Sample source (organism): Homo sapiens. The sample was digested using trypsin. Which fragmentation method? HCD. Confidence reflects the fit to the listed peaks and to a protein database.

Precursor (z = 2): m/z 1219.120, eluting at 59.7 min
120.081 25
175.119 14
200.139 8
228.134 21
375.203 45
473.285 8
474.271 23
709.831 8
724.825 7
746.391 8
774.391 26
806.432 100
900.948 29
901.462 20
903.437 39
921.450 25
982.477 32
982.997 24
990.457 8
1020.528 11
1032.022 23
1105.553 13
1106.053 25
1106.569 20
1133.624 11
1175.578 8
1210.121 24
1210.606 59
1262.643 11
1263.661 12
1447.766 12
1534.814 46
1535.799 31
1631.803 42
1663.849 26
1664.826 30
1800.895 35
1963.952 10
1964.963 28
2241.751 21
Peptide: NLFVYHESGKEIVDWFNALR
How sure: near certain
Modified residues: none | Calculated monoisotopic mass: 2436.2226 Da | Intensity explained: 84% | Cleavages seen: 14 of 19 | Species: Homo sapiens | Measured neutral mass: 2436.225 Da | Order not fixed by the main ion series: N1-L2, G9-K10, W15-F16, N17-L19
What each peak is:
- 120.08: imm(F)
- 175.12: y_1
- 200.14: a_2
- 228.13: b_2
- 375.20: b_3
- 473.29: y_4
- 474.27: b_4
- 774.39: b_6
- 806.43: y_6
- 900.95: y_15(2+)
- 903.44: b_7
- 921.45: y_7
- 982.48: y_16(2+)
- 983.00: b_16(2+)
- 990.46: b_8
- 1020.53: y_8
- 1032.02: y_17(2+)
- 1105.55: y_18(2+)
- 1106.05: y_18(2+) M+1
- 1133.62: y_9
- 1175.58: b_10
- 1210.12: precursor-H2O(2+)
- 1210.61: precursor-NH3(2+)
- 1262.64: y_10
- 1447.77: y_12
- 1534.81: y_13
- 1631.80: b_14
- 1663.85: y_14
- 1800.90: y_15
- 1963.95: y_16
- 1964.96: b_16